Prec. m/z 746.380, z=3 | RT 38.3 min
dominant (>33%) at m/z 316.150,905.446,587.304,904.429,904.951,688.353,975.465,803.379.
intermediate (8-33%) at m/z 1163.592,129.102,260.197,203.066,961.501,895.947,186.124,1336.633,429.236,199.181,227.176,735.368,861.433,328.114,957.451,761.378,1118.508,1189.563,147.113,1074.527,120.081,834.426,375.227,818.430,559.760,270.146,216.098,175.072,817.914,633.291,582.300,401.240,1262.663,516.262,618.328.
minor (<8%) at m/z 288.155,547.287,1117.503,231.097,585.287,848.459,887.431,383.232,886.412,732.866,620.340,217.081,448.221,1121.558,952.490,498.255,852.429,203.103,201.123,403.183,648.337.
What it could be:
1) SDLLSSIGKFDVATDTPDDLK	firm, 99%
Formula: C97H157N23O37
Intensity explained: 85%
Cleavages seen: 18 of 20
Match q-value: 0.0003
Taxon: Cellulophaga lytica
Neutral mass: 2236.118 Da
Order taken from the database: S1-D2, P17-D18
Identified fragments:
  120.081 imm F
  129.102 y(1)-H2O
  147.113 y(1)
  175.072 a(2)
  186.124 int GK
  199.181 int LL-CO
  201.123 int LS
  203.066 b(2)
  217.081 int TD
  227.176 int LL
  260.197 y(2)
  288.155 a(3)
  316.150 b(3)
  328.114 int PDD
  375.227 y(3)
  401.240 a(4)
  429.236 b(4)
  448.221 int GKFD
  498.255 b(5)-H2O
  516.262 b(5)
  582.300 b(11)^2
  585.287 b(6)-H2O
  587.304 y(5)
  688.353 y(6)
  732.866 y(13)^2
  761.378 y(14)^2
  803.379 y(7)
  817.914 y(15)^2
  852.429 y(16)-H2O^2
  861.433 y(16)^2
  886.412 y(8)-H2O
  895.947 y(17)-H2O^2
  904.429 y(8)
  904.951 y(17)^2
  905.446 y(17)^2 13C
  952.490 y(18)-H2O^2
  957.451 y(9)-H2O
  961.501 y(18)^2
  975.465 y(9)
  1074.527 y(10)
  1163.592 b(11)
  1189.563 y(11)
  1262.663 b(12)
  1336.633 y(12)

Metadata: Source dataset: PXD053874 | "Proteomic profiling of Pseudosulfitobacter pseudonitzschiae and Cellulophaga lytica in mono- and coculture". The study's record names Cellulophaga lytica and Pseudosulfitobacter pseudonitzschiae. The sample: material: cells from agar colonies; medium: RMAR agar (1.2% agar). Protease: trypsin. These are HCD spectra acquired on Orbitrap Exploris 480.